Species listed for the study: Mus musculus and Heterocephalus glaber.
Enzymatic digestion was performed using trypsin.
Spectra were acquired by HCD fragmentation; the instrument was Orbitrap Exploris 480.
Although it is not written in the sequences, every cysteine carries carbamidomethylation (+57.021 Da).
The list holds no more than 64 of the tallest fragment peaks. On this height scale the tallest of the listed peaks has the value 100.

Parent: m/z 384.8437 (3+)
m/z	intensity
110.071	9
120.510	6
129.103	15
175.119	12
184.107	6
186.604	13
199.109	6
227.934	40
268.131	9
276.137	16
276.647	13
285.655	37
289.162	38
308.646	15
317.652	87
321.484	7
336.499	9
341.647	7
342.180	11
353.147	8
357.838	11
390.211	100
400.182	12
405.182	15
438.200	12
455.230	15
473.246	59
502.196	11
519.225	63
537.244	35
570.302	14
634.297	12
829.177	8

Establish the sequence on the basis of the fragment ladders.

The 3+ precursor ion, m/z 384.8437, has neutral mass 1151.509 Da.

y-ion ladder, read starting at the C-terminus, from H2O plus a proton (19.018):
y1 175.119: +156.101 = R
y2 289.162: +114.043 = N
y3 390.211: +101.049 = T
y4 537.244: +147.033 = M(+15.99)
y5 634.297: +97.053 = P
Delta mass, final y ion to intact peptide (MH+): 518.22 = a stretch that the mass alone does not identify

b series, read from the N-terminus, starting from a proton (1.007):
b2 276.137: +275.130 = tentatively F + Q, or K + M(+15.99), order unknown
b3 405.182: +129.045 = E
b4 519.225: +114.043 = N

Reading, N- to C-terminus: [gap 275.130]ENPM(+15.99)TNR (unresolved stretches are given as masses).

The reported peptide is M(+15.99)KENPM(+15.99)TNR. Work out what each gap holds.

275.130 Da is M(+15.99)K, whose residues add up to 275.130.
Whole peptide: calculated 1151.506 Da, measured 1151.509.

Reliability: 99%
Ions assigned:
- y1, 175.12
- y2, 289.16
- y3, 390.21
- y4, 537.24
- y5, 634.30
- y5^2+, 317.65
- b2, 276.14
- b3, 405.18
- b4, 519.23
- y3-H2O^2+, 186.60
- y4-CH4SO, 473.25
- y5-CH4SO, 570.30
- y5-CH4SO^2+, 285.66
- b4-NH3, 502.20